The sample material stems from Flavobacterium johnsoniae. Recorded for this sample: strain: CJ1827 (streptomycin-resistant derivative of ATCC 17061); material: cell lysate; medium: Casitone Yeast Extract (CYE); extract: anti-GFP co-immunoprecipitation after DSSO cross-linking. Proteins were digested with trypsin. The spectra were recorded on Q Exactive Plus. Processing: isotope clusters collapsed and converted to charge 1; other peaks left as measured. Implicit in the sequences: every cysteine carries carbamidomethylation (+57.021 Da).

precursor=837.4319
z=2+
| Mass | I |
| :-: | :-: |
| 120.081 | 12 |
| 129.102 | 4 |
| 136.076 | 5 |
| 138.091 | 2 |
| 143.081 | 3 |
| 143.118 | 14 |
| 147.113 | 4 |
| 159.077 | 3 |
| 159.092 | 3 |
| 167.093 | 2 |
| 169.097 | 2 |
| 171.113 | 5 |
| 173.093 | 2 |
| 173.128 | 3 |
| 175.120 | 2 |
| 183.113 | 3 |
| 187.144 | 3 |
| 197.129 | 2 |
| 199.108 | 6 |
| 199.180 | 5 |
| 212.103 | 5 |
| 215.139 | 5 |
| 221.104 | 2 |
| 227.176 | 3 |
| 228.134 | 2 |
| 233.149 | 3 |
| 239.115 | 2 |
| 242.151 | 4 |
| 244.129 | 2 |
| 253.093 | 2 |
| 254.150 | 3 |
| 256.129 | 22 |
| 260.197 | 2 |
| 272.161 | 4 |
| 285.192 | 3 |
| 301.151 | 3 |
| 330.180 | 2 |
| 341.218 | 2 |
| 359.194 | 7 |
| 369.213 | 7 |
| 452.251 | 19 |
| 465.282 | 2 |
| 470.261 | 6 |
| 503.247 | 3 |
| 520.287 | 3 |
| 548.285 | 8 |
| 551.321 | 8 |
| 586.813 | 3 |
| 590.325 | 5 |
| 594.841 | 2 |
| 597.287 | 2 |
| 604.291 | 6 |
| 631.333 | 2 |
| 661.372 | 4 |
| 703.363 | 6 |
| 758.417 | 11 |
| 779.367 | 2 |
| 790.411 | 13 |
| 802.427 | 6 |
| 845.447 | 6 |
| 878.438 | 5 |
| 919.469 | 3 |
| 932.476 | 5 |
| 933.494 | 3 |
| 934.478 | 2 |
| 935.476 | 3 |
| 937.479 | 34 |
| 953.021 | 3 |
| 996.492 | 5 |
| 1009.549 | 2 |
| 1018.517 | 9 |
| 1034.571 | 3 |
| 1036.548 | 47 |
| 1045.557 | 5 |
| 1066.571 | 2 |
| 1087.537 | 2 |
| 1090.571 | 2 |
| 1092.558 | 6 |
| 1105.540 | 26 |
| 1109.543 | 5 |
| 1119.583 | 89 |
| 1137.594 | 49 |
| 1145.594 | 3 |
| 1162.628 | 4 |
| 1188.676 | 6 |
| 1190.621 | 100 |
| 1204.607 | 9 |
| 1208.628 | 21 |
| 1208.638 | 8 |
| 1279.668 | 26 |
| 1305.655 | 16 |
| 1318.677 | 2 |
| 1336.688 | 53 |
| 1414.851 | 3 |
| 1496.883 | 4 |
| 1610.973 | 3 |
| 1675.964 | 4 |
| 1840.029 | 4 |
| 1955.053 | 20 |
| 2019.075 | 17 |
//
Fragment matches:
y1 147.113
y3 359.194
y5 503.247
y6 604.291
y7 703.363
y8 802.427
y10 1018.517
y11 1105.540
y12 1204.607
y13 1305.655
b2 199.108
b3 256.129
b4 369.213
b5 470.261
y1-H2O 129.102
y2-H2O 244.129
y11-H2O 1087.537
b5-H2O 452.251
b6-H2O 551.321
a2 171.113
a3 228.134
a4 341.218
Interpretation: (fo)-GLGITVSSEVVTGSPDK
Match confidence: 85%
Close rivals: anything else - 15%
Mods: formylation on the N-terminus; Elemental formula: C71H120N18O28; Monoisotopic mass: 1672.8519 Da; Mass error: -1.6 ppm; Intensity explained: 20%; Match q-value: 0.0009; Protein: SusC-like TonB-dependent receptor (Fjoh_0403, A5FMY7); Location: 258-274; Protein's organism: Flavobacterium johnsoniae; Measured neutral mass: 1672.849 Da; Residues the ladder does not order: G1-L2, S8-E9, G13-S14, P15-D16